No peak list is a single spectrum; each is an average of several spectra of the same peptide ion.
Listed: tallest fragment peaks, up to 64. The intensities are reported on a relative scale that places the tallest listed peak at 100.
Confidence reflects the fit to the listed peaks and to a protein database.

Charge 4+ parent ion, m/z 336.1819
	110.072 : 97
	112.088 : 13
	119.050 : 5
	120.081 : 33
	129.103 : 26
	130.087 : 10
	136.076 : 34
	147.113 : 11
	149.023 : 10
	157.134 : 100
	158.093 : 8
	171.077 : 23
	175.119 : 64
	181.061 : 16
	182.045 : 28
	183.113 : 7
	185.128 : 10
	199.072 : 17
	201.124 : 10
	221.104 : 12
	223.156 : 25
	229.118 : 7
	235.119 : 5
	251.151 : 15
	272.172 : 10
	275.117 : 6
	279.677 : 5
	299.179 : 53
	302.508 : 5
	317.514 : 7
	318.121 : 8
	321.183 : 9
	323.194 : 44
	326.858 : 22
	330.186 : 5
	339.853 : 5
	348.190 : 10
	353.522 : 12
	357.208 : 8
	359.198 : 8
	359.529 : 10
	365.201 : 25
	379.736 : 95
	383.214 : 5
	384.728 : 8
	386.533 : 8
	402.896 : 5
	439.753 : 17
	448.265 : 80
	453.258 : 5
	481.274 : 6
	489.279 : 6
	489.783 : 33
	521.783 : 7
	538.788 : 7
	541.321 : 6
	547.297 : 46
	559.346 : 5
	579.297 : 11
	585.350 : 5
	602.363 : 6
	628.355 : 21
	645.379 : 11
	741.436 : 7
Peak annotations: y1 = 175.119 | y4^2 = 279.677 | y5 = 645.379 | y5^2 = 323.194 | y6^2 = 379.736 | y7^2 = 448.265 | y7^3 = 299.179 | y8^2 = 521.783 | y8^3 = 348.190 | y9^2 = 579.297 | y9^3 = 386.533 | b2 = 185.128 | y1-17 = 158.093 | y4-17 = 541.321 | y5-17 = 628.355 | y6-17 = 741.436 | y7-17^2 = 439.753 | y8-64^2 = 489.783 | y9-64^2 = 547.297 | a2 = 157.134 | IS-18 internal = 183.113 | IS internal = 201.124 | HI-28 internal = 223.156 | ID internal = 229.118 | HI internal = 251.151 | imm. H = 110.072 | imm. R-17 = 112.088
Best candidate: AIDM(ox)HISNLRR
Assignment confidence: 99%
Other candidates: -
Molecular formula: C55H96N20O17S | Bond coverage: 7 of 10 | Stretches of unproven order: A1-I2, N8-R10

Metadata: Species sampled: Escherichia coli. Which fragmentation method? HCD.